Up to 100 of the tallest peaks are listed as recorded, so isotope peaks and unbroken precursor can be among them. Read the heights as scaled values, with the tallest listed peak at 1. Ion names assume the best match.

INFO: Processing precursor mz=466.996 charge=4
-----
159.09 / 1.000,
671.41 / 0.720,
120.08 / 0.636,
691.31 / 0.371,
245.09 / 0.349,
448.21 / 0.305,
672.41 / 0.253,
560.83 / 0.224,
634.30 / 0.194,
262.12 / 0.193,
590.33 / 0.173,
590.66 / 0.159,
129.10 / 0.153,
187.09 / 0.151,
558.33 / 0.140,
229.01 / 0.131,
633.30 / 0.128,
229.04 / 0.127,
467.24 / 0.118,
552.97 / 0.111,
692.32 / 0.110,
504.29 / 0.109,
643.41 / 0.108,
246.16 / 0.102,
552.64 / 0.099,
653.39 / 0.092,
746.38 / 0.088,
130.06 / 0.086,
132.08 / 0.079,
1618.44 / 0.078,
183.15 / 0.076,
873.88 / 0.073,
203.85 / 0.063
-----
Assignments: y2 +RA (246.16), y4 +SD (448.21), y5 +W (634.30), y6 +G (691.31), F immonium (120.08), W immonium (159.09), y6 iso1 (692.32)
Hits:
#1 KRLDVTVQSFGWSDRA | 90%
Chemical formula: C82H129N25O25; Matched intensity: 40%; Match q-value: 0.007; Observed mass: 1863.955 Da

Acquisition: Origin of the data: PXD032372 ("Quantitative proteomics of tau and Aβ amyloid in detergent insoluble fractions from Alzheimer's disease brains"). Origin (species): Homo sapiens. The sample: material: frontal cortex; clinical group: Alzheimer's disease. Proteolytic enzyme: Lys-N. Acquired on Orbitrap Eclipse with HCD.